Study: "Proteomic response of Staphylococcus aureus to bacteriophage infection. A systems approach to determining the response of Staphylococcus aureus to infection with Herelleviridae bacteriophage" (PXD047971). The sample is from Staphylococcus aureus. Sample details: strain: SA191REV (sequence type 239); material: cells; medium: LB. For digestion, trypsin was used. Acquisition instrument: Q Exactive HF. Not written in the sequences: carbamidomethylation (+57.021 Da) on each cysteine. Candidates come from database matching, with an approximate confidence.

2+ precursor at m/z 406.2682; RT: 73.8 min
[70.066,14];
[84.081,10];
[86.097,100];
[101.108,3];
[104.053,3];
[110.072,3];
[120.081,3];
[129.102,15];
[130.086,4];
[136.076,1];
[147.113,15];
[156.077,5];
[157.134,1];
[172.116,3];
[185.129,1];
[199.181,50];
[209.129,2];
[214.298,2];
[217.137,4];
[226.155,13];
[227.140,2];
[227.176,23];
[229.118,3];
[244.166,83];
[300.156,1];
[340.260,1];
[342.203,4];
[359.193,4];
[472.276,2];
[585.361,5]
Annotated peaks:
147.113: y1 +K
244.166: y2 +P
359.193: y3 +D
472.276: y4 +I
585.361: y5 +L
227.176: b2 +LL
340.260: b3 +L
129.102: y1-H2O
130.086: y1-NH3
226.155: y2-H2O
227.140: y2-NH3
199.181: a2
229.118: ID internal
342.203: LID internal
70.066: immonium P
84.081: immonium K-NH3
86.097: immonium L/I
101.108: immonium K
Call: LLLIDPK
Confidence in the match: very strong, 99%
Modifications: none
Molecular formula: C39H70N8O10
Monoisotopic mass: 810.5215 Da
Mass error: +0.4 ppm
Share of listed intensity explained: 92%
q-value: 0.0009
Order not fixed by the main ion series: none